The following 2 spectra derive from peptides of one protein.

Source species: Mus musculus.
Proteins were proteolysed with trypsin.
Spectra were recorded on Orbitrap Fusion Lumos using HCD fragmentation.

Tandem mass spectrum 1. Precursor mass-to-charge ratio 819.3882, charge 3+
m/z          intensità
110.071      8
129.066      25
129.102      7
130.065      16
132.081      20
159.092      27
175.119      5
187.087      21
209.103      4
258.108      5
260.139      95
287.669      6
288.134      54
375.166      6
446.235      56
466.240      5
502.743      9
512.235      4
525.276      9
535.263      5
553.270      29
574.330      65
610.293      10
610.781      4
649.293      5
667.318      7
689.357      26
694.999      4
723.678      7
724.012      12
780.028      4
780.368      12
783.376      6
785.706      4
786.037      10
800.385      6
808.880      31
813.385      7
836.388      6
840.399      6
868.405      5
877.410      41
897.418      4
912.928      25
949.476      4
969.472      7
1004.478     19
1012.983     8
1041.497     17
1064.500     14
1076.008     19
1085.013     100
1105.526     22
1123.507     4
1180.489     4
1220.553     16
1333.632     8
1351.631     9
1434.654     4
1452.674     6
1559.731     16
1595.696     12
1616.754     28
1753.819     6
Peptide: TWSGSIAHGPELDTWEDKPSSR
Match confidence: confident, 99%
Ions assigned:
- y(1), 175.12
- y(4), 446.24
- y(5), 574.33
- y(5)^2, 287.67
- y(6), 689.36
- y(8), 1004.48
- y(8)^2, 502.74
- y(9), 1105.53
- y(9)^2, 553.27
- y(10), 1220.55
- y(10)^2, 610.78
- y(11), 1333.63
- y(11)^2, 667.32
- y(13), 1559.73
- y(13)^2, 780.37
- y(14), 1616.75
- y(14)^2, 808.88
- y(15), 1753.82
- y(15)^2, 877.41
- y(16)^2, 912.93
- y(17)^2, 969.47
- y(18)^2, 1012.98
- y(19)^2, 1041.50
- y(20)^2, 1085.01
- y(20)^3, 723.68
- y(21)^3, 785.71
- b(2), 288.13
- b(3), 375.17
- b(8), 840.40
- b(9), 897.42
- b(11), 1123.51
- b(13), 1351.63
- b(14), 1452.67
- y(7)-H2O, 800.39
- y(15)-H2O^2, 868.41
- y(20)-H2O^2, 1076.01
- b(14)-H2O, 1434.65
- a(2), 260.14
- prec-H2O^3, 813.39
- AH internal, 209.10
- imm H, 110.07
- imm W, 159.09
- y(20)^3 iso1, 724.01
- y(21)^3 iso1, 786.04

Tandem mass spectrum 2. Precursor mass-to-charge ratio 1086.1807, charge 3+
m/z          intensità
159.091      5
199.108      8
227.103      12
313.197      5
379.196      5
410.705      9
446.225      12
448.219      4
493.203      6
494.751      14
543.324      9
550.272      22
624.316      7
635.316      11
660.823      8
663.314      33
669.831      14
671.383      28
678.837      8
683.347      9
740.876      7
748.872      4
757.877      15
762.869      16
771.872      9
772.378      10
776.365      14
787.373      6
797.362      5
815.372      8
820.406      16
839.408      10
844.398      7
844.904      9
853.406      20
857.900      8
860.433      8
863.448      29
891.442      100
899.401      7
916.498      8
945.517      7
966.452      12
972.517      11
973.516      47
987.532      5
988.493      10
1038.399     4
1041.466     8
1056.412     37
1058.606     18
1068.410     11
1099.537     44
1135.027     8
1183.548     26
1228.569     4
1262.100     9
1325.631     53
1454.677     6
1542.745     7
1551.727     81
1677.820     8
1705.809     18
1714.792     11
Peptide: RGVPGSEHAPPPSSWYPEPEPSEDQPSALR
Match confidence: confident, 99%
Ions assigned:
- y(5), 543.32
- y(6), 671.38
- y(10), 1099.54
- y(10)^2, 550.27
- y(11), 1228.57
- y(12), 1325.63
- y(12)^2, 663.31
- y(13), 1454.68
- y(14), 1551.73
- y(14)^2, 776.37
- y(15), 1714.79
- y(15)^2, 857.90
- y(20)^2, 1135.03
- y(21)^2, 1183.55
- b(3), 313.20
- b(7), 683.35
- b(8), 820.41
- b(8)^2, 410.71
- b(9), 891.44
- b(9)^2, 446.23
- b(10), 988.49
- b(10)^2, 494.75
- b(13)^2, 635.32
- b(14)^2, 678.84
- b(15), 1542.75
- b(15)^2, 771.87
- b(16), 1705.81
- b(16)^2, 853.41
- b(18)^2, 966.45
- b(14)-H2O^2, 669.83
- b(15)-H2O^2, 762.87
- b(16)-H2O^2, 844.40
- a(9), 863.45
- a(16), 1677.82
- PE-CO internal, 199.11
- PE internal, 227.10
- PPPS internal, 379.20
- imm W, 159.09
- b(15)^2 iso1, 772.38
- b(16)-H2O^2 iso1, 844.90

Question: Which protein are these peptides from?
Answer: BLOC-1-related complex subunit 6 (Borcs6, Q9D6W8).

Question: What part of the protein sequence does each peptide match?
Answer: TWSGSIAHGPELDTWEDKPSSR (64-85), RGVPGSEHAPPPSSWYPEPEPSEDQPSALR (95-124).

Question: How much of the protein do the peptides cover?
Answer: The peptides cover 52 of the 360 residues, i.e. 14%.